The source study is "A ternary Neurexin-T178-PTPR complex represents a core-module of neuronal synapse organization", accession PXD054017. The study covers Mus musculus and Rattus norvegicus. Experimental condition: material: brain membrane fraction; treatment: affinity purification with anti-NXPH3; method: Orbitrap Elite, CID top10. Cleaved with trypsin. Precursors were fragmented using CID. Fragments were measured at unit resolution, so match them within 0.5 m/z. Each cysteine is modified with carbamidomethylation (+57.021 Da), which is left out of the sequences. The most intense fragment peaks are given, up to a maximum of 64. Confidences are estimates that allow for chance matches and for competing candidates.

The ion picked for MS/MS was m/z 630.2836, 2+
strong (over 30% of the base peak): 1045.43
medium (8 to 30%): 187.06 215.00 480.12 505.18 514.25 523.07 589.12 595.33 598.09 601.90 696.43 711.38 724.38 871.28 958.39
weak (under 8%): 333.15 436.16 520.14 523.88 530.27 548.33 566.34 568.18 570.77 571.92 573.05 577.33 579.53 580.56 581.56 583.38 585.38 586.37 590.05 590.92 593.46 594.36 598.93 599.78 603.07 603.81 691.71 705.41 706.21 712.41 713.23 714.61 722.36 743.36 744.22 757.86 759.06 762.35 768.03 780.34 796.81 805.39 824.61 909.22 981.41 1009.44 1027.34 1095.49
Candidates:
* TLSSM(+15.99)EDFWK | confident, 99%
Molecular formula: C56H82N12O19S
Monoisotopic mass: 1258.5540 Da
Matched intensity: 47%
Bonds covered: 7 of 9
Observed mass: 1258.553 Da
Residues the ladder does not order: T1-L2, W9-K10
Fragment matches:
a2	187.06
b2	215.00
y2	333.15
y3	480.12
y8-H2O++	514.25
y8++	523.07
y4-H2O	577.33
y4	595.33
y5	724.38
b7-H2O	762.35
b7	780.34
y6	871.28
y7	958.39
y8-H2O	1027.34
y8	1045.43
b9-H2O	1095.49